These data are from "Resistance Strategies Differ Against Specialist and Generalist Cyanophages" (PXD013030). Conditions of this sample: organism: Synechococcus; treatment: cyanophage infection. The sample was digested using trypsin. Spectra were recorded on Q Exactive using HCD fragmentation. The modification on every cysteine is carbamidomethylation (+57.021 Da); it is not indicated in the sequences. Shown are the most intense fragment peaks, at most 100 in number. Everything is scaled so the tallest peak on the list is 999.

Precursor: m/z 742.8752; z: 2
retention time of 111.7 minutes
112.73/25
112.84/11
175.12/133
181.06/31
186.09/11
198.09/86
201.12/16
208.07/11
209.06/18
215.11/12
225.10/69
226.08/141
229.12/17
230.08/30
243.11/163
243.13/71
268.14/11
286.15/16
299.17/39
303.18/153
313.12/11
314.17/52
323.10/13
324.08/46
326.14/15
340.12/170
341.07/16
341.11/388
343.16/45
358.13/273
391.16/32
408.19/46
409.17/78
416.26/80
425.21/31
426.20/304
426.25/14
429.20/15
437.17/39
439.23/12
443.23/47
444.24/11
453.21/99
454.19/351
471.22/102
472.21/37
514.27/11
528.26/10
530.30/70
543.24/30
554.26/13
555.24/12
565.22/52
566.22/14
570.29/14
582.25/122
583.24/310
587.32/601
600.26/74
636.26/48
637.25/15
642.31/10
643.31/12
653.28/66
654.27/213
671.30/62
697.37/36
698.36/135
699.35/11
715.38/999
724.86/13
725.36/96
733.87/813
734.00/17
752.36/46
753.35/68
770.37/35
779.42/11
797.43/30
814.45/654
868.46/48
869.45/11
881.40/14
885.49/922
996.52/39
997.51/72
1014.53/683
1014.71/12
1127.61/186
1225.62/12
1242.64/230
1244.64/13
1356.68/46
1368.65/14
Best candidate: QNDLEAVQGNIQR (confident)
Modifications: none; Formula: C60H101N21O23; Calculated monoisotopic mass: 1483.7379 Da; Intensity explained: 87%; Bonds covered: 12 of 12; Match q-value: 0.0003; Measured neutral mass: 1483.736 Da; Order not shown by the fragments: none
Annotation:
175.12	y(1)
186.09	int. QG
201.12	int. DL-28
215.11	a(2)
225.10	b(2)-18
226.08	b(2)-17
229.12	int. DL
230.08	int. ND
243.11	b(2)
243.13	int. LE
286.15	y(2)-17
299.17	int. AVQ
303.18	y(2)
314.17	int. LEA
340.12	b(3)-18
341.11	b(3)-17
343.16	int. NDL
358.13	b(3)
416.26	y(3)
429.20	int. DLEA
443.23	a(4)
453.21	b(4)-18
454.19	b(4)-17
471.22	b(4)
530.30	y(4)
570.29	y(5)-17
582.25	b(5)-18
583.24	b(5)-17
587.32	y(5)
600.26	b(5)
643.31	a(6)
653.28	b(6)-18
654.27	b(6)-17
671.30	b(6)
698.36	y(6)-17
715.38	y(6)
733.87	p-18^2
752.36	b(7)-18
753.35	b(7)-17
770.37	b(7)
797.43	y(7)-17
814.45	y(7)
868.46	y(8)-17
881.40	b(8)-17
885.49	y(8)
996.52	y(9)-18
997.51	y(9)-17
1014.53	y(9)
1127.61	y(10)
1225.62	y(11)-17
1242.64	y(11)
1356.68	y(12)